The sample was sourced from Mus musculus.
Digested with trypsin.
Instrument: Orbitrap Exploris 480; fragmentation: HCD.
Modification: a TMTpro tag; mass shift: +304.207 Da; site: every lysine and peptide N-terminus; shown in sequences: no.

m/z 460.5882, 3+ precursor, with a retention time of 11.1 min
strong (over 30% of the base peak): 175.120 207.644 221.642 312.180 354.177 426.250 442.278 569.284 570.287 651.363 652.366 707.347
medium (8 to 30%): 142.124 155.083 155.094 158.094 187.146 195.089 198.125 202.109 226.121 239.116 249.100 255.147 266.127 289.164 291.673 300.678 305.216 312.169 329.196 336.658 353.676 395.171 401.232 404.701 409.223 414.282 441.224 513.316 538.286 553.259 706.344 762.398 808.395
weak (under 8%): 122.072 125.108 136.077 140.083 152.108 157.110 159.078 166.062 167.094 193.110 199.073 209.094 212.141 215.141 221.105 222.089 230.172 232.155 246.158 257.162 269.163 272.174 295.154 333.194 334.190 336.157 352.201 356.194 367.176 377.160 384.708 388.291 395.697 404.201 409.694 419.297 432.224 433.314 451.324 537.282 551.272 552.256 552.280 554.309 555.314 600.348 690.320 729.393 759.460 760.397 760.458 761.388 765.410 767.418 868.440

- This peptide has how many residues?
  It contains 10 residues.

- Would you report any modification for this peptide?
  No reportable modification.

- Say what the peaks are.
  175.120 -> y1, 272.174 -> y2, 329.196 -> y3, 426.250 -> y4, 554.309 -> y5, 651.363 -> y6, 442.278 -> b1, 221.642 -> b1++, 513.316 -> b2, 257.162 -> b2++, 600.348 -> b3, 300.678 -> b3++, 729.393 -> b4, 157.110 -> y1-H2O, 158.094 -> y1-NH3, 255.147 -> y2-NH3, 312.169 -> y3-NH3, 409.223 -> y4-NH3, 537.282 -> y5-NH3, 762.398 -> y7-H2O, 291.673 -> b3-H2O++, 356.194 -> b4-H2O++, 414.282 -> a1, 305.216 -> tag ion

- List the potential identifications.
  HASEPQPGPR
ID confidence: 99%
Other candidates: n/a

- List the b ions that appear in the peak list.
  b1, b2, b3 and b4.

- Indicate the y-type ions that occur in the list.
  y1, y2, y3, y4, y5 and y6.

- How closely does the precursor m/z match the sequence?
  The error is +10.8 ppm relative to the theoretical m/z of 460.5832.

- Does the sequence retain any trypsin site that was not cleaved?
  It has none.